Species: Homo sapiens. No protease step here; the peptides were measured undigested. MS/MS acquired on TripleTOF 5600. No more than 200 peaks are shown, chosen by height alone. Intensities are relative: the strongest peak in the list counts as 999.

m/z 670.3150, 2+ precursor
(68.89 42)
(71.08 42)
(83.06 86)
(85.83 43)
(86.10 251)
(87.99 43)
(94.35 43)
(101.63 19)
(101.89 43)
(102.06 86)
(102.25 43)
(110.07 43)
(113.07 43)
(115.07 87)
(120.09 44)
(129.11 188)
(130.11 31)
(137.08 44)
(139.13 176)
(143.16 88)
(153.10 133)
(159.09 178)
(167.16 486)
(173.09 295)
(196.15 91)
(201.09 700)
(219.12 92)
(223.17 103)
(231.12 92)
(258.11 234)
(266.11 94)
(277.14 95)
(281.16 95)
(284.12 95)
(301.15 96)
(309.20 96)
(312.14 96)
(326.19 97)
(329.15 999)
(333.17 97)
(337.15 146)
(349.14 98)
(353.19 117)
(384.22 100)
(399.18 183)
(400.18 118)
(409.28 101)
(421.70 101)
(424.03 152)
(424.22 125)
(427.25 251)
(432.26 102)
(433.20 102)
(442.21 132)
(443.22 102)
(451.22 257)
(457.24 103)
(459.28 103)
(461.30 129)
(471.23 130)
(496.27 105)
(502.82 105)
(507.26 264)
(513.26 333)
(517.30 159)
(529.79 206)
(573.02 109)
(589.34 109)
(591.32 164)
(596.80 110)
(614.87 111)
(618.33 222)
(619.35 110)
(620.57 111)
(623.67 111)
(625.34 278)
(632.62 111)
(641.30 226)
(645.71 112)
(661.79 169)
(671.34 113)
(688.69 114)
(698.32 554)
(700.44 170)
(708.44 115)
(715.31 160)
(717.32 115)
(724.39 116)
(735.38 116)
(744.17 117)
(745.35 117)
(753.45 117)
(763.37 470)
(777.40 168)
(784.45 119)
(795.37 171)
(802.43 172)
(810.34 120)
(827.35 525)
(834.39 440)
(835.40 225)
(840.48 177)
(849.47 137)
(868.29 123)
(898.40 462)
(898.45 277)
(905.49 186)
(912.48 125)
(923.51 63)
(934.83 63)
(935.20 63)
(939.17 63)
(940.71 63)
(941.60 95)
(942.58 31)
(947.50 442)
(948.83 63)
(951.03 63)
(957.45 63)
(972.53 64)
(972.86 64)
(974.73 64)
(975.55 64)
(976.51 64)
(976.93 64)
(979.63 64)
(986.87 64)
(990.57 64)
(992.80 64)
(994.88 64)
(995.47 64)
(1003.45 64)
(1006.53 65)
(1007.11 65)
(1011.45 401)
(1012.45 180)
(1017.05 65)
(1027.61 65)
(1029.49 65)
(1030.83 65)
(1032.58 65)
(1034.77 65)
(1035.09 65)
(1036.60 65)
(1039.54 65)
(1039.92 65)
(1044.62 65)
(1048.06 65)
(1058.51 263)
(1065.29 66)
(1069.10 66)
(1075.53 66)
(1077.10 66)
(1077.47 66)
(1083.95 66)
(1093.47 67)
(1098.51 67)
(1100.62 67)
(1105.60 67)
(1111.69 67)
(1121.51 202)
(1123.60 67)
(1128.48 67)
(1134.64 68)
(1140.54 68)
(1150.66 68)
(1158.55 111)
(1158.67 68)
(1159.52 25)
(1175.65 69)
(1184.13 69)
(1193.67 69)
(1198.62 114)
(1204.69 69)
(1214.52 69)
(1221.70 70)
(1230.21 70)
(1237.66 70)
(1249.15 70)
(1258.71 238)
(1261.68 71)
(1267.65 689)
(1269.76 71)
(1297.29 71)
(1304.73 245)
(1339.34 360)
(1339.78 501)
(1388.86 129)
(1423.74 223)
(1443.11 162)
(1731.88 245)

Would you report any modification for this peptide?
Affirmative: oxidation on M10.

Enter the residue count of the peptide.
12 residues in total.

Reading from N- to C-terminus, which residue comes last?
Y, tyrosine.

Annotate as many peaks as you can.
641.30: y5; 698.32: y6 +G; 827.35: y7 +E; 898.40: y8 +A; 201.09: b2 +AE; 329.15: b3 +Q; 513.26: b5 +LA; 1158.55: b11; 763.37: y7-CH4SO; 810.34: y7-NH3; 424.22: b4-H2O; 1140.54: b11-H2O; 173.09: a2; 301.15: a3; 661.79: parent-NH3++; 86.10: immonium L/I; 102.06: immonium E

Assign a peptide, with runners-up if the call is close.
AEQLAEGGRM[+15.9949]VY (confident)

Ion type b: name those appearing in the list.
b2, b3, b5 and b11.

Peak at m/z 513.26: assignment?
m/z 513.26 is labelled b5, which refers to the first 5 residues (AEQLA), charge 1+.

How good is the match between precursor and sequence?
theoretical_mz=670.3192; error=-6.2 ppm.

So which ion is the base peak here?
m/z 329.15 is b3: the first 3 residues (AEQ), charge 1+.